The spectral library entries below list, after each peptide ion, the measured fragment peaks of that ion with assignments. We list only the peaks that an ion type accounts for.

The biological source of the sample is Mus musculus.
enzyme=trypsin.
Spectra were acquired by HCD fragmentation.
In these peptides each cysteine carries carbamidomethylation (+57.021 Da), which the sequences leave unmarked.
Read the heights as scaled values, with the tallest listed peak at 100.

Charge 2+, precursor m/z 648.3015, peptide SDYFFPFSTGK
120.081=24.0 = imm. F
129.102=19.2 = y1-H2O
130.086=9.0 = y1-NH3
136.076=100.0 = imm. Y
147.113=17.3 = y1
175.072=7.7 = a2
185.055=9.2 = b2-H2O
186.124=5.3 = y2-H2O
187.108=8.7 = y2-NH3
203.066=13.6 = b2
204.134=34.6 = y2
217.134=5.5 = internal-FP-CO
245.128=6.1 = internal-FP
270.145=5.5 = y5++
283.143=15.2 = internal-YF-CO
305.182=7.7 = y3
311.137=8.5 = internal-YF
366.129=21.1 = b3
392.212=13.5 = y4
636.334=54.9 = y6
783.401=29.1 = y7
930.477=12.0 = y8
Match confidence: very strong